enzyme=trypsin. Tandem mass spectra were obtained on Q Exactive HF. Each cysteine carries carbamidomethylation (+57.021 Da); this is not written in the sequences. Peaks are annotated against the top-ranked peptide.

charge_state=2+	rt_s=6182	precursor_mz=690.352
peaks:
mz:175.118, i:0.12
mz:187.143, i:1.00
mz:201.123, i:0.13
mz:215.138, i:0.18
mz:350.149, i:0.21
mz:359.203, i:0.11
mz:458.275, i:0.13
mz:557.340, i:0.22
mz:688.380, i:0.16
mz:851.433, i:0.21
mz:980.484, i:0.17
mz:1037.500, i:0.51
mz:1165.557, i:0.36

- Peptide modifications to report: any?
  The answer is no.

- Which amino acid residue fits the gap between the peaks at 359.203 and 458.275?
  Observed difference: 99.072. Matching residue: valine (V). Residue mass: 99.068.

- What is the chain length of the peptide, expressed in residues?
  Residue count: 12.

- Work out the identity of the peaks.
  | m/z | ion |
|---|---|
| 359.203 | y3 |
| 458.275 | y4 |
| 557.340 | y5 |
| 688.380 | y6 |
| 851.433 | y7 |
| 980.484 | y8 |
| 1037.500 | y9 |
| 1165.557 | y10 |
| 215.138 | b2 |
| 187.143 | a2 |

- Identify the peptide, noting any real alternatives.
  1) TIQGEYMVVRPS | very high, 99%

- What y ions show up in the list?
  y3, y4, y5, y6, y7, y8, y9 and y10.

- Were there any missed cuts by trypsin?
  No missed sites.